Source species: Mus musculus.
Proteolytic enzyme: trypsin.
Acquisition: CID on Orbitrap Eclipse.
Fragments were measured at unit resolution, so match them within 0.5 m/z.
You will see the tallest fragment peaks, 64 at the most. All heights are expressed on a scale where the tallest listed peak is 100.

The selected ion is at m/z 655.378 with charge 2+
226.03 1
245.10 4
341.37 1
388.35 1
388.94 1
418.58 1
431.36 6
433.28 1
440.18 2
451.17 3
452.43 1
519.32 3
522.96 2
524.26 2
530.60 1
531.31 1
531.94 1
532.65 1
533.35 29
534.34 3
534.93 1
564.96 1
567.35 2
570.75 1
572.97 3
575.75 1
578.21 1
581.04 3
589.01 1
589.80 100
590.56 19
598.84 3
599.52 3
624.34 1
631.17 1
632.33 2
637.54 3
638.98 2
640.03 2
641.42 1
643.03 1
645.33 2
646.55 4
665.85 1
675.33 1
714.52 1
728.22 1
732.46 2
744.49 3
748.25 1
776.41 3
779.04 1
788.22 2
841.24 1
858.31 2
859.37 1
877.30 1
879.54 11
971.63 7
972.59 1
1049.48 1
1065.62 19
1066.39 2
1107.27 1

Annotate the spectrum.
| m/z | ion |
|---|---|
| 245.10 | y2 |
| 431.36 | y3 |
| 534.34 | b2 |
| 646.55 | p-18(2+) |
| 732.46 | b4 |
| 776.41 | y6 |
| 879.54 | b5 |
| 1065.62 | b6 |

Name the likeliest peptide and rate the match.
[TMTpro]-QTPTFWIL
Match probability: 99%
Competing matches: -

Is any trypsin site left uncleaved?
None.

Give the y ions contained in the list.
y2, y3 and y6.